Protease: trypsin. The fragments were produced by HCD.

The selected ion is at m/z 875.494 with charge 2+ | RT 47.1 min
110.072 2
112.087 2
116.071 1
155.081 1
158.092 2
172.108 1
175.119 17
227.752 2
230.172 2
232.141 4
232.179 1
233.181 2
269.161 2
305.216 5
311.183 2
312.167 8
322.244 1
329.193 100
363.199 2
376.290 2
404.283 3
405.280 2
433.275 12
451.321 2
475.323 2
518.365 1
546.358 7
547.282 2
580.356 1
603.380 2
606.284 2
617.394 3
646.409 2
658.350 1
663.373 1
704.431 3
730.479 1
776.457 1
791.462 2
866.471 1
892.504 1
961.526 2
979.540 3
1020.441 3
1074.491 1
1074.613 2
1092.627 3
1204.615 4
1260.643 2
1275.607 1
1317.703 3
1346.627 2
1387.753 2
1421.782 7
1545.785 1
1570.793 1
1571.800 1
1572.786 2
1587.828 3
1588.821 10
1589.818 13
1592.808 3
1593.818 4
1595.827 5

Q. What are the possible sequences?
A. [TMTpro]-QLGTSTSILTDPGR - good

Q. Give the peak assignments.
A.
- 175.12: y1
- 232.14: y2
- 329.19: y3
- 658.35: y6
- 1204.62: y12
- 1317.70: y13
- 433.28: b1
- 546.36: b2
- 603.38: b3
- 704.43: b4
- 791.46: b5
- 892.50: b6
- 979.54: b7
- 1092.63: b8
- 1421.78: b11
- 158.09: y1-NH3
- 311.18: y3-H2O
- 312.17: y3-NH3
- 961.53: b7-H2O
- 1074.61: b8-H2O
- 405.28: a1
- 518.37: a2
- 155.08: int. PG
- 112.09: immonium R-NH3
- 305.22: tag ion

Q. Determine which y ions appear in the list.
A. y1, y2, y3, y6, y12 and y13.